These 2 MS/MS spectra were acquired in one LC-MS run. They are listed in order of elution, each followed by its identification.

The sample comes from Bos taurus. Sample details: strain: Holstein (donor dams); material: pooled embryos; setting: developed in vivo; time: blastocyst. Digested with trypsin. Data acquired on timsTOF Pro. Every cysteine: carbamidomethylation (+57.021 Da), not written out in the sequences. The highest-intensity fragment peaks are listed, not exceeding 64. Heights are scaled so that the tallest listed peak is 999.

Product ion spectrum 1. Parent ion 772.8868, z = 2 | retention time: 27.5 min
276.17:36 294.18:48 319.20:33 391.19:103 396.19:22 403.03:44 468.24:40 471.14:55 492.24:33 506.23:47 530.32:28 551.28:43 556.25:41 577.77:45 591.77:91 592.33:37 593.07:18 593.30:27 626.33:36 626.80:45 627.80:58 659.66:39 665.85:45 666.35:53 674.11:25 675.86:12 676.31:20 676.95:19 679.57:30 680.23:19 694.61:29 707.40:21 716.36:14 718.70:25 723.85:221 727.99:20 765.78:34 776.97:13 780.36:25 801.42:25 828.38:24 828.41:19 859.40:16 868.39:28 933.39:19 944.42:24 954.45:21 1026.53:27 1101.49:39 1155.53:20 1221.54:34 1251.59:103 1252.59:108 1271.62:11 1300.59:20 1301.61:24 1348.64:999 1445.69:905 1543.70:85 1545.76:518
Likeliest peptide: VPPPAETHFYSATK (high)
Modifications: none
Theoretical neutral mass: 1543.7671 Da
Ion assignments:
ion	m/z
b3-H2O+	276.17
b3+	294.18
y3+	319.20
y5-H2O+	551.28
y10++	577.77
y6+	716.36
y8+	954.45
y11+	1251.59
y11+ isotope	1252.59
y12+	1348.64
y13+	1445.69

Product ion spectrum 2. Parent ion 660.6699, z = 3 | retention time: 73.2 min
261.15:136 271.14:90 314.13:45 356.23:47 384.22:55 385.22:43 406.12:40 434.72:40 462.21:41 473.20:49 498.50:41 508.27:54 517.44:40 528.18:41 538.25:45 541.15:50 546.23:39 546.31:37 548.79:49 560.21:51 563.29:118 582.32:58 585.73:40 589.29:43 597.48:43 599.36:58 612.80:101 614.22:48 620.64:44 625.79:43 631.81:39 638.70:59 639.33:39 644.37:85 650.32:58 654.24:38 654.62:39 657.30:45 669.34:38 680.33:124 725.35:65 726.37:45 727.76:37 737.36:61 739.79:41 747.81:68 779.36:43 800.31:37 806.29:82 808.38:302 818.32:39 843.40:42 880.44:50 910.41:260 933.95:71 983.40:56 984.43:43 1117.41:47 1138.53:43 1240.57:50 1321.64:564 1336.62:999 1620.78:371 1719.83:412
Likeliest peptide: LFVGNLPTDITEDDFKR (fairly high)
Modifications: none
Theoretical neutral mass: 1979.0000 Da
Ion assignments:
ion	m/z
b2+	261.15
int VGNL	384.22
b6+	644.37
int PTDITE	657.30
y5+	680.33
y12++	725.35
y7+	910.41
y16++	933.95
y9+	1138.53
y11+	1336.62
y14+	1620.78
y15+	1719.83